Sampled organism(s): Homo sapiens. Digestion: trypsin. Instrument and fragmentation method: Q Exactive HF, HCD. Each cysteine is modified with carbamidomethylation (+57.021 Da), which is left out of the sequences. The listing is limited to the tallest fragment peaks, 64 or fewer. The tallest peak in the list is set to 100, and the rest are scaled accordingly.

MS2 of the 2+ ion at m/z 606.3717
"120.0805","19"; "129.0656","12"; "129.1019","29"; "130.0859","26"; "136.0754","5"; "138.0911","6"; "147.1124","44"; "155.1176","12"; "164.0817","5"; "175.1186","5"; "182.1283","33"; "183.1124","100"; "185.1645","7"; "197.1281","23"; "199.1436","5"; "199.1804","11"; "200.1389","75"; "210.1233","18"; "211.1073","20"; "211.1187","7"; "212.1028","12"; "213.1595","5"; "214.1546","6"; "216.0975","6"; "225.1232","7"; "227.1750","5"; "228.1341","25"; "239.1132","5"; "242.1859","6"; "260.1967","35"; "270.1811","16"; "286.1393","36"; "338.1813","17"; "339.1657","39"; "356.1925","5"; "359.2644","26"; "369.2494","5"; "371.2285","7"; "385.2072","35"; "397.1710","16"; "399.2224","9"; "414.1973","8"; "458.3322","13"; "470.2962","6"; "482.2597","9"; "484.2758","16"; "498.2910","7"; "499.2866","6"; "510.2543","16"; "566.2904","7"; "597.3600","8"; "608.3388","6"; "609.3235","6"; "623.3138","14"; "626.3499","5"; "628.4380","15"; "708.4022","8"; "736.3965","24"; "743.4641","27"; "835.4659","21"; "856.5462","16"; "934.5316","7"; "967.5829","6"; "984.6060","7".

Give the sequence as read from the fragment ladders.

The neutral mass of the precursor (m/z 606.3717, 2+) is 1210.729 Da.

y series | from C-terminus | start H2O + H+ (19.018):
y1 147.1124: +128.0946 = K
y2 260.1967: +113.0843 = L/I
y3 359.2644: +99.0677 = V
y4 458.3322: +99.0678 = V
y6 628.4380: +170.1058 = a gap that may be A + V, or G + L/I (this step gives no order)
y7 743.4641: +115.0261 = D
y8 856.5462: +113.0821 = L/I
y9 984.6060: +128.0598 = Q
Remainder from the last y ion to MH+: 227.13 = a gap that may be A + R, or L/I + N, or Q + V (this step gives no order)

b ladder, starting at 1.007 for a proton, read from the N-terminus:
b2 228.1341: +227.1268 = a gap that may be A + R, or L/I + N, or Q + V (this step gives no order)
b3 356.1925: +128.0584 = Q

Together the steps give [227.1268]QLD[170.1058]VVLK, with each open stretch written as its mass. Leu and Ile weigh the same, so both are written L.

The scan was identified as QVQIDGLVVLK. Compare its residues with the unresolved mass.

The gap of 227.1268 is QV, calculated 227.127.
The gap of 170.1058 is GL, calculated 170.106.
The peptide's calculated mass is 1210.729 Da.

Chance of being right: 0.99
Labelled peaks: 200.14 is a2+; 147.11 is y1+; 339.17 is b3-NH3+; 286.14 is int. IDG; 385.21 is int. DGLV; 260.20 is y2+; 129.10 is y1-H2O+; 743.46 is y7+; 130.09 is y1-NH3+; 359.26 is y3+; 228.13 is b2+; 736.40 is b7-H2O+; 835.47 is b8-H2O+; 211.11 is b2-NH3+; 210.12 is b2-H2O+; 338.18 is b3-H2O+; 856.55 is y8+; 270.18 is int. GLV; 628.44 is y6+; 623.31 is b6-H2O+; 458.33 is y4+; 399.22 is int. IDGL; 414.20 is int. QIDG; 597.36 is precursor-H2O++; 984.61 is y9+; 185.16 is int. LV-CO; 566.29 is b5-H2O+; 934.53 is b9-H2O+; 967.58 is y9-NH3+; 242.19 is y2-H2O+; 356.19 is b3+; 199.14 is int. VV; 213.16 is int. LV; 369.25 is int. GLVV